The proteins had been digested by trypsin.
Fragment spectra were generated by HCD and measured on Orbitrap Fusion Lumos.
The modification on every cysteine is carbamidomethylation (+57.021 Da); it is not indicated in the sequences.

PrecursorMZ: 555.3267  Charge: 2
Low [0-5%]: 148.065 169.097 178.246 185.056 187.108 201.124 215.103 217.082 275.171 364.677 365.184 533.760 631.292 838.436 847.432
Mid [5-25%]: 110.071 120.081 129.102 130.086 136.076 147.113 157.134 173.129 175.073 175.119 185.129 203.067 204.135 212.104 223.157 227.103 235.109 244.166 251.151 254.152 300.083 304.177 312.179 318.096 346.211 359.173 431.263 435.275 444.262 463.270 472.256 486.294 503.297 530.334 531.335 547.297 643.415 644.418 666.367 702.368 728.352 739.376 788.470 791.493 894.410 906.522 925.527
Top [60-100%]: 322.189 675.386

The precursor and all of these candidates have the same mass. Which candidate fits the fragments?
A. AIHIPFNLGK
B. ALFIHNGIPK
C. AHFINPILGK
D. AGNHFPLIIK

Option A, AIHIPFNLGK.

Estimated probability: 99%
Marked peaks: 675.39: y6, 322.19: b3, 463.27: y8++, 223.16: int(IH-CO), 788.47: y7, 251.15: int(IH), 359.17: int(PFN), 120.08: imm. F, 435.28: b4, 129.10: y1-H2O, 204.14: y2, 110.07: imm. H, 304.18: b3-H2O, 147.11: y1, 472.26: int(IPFN), 157.13: a2, 925.53: y8, 431.26: y4, 906.52: b8, 185.13: b2, 130.09: y1-NH3, 187.11: y2-NH3